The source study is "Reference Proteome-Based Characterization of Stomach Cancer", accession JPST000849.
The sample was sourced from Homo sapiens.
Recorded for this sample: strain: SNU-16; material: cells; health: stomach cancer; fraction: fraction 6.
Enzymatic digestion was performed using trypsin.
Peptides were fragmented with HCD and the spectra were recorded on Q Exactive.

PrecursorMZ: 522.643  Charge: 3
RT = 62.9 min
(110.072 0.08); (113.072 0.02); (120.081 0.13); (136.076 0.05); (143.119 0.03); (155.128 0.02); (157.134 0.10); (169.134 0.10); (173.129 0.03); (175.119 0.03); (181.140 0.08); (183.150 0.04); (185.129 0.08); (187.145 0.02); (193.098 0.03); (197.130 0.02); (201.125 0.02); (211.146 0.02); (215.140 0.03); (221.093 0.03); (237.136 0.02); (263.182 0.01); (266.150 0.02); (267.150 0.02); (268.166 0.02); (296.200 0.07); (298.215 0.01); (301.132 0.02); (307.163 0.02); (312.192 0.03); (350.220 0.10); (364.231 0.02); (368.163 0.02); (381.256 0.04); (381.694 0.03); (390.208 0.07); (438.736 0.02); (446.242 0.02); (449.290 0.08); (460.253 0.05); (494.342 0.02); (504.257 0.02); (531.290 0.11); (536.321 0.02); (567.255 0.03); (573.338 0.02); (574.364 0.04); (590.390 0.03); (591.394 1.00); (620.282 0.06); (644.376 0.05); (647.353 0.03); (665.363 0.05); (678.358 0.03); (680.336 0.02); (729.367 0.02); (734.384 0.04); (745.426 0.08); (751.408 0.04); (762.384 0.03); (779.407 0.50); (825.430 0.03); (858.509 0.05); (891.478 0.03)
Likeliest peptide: VLHVSENPVPLTVR[Label:13C(6)]
P(correct): 99%
Other candidates: nothing close
Monoisotopic mass: 1564.9033 Da; Explained intensity: 67%; Bonds covered: 10 of 13; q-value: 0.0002; From protein: Leucine-rich repeat-containing protein 47 (LRRC47, Q8N1G4); Residues: 311-324; Organism: Homo sapiens
Peaks accounted for: 110.072: Imm-H, 169.134: int(PV-CO), 173.129: int(TV-CO), 181.140: y1, 183.150: int(PL-CO), 187.145: int(LT-CO), 197.130: int(PV), 201.125: int(TV), 211.146: int(PL), 215.140: int(LT), 237.136: int(HV), 263.182: y2-NH3, 296.200: y5^2, 312.192: int(PLT), 350.220: b3, 364.231: y3-NH3, 381.256: y3, 381.694: b7-NH3^2, 390.208: b7^2, 438.736: b8^2, 449.290: b4, 494.342: y4, 536.321: b5, 574.364: y5-NH3, 591.394: y5, 647.353: b6-H2O, 665.363: b6, 751.408: a7, 762.384: b7-NH3, 779.407: b7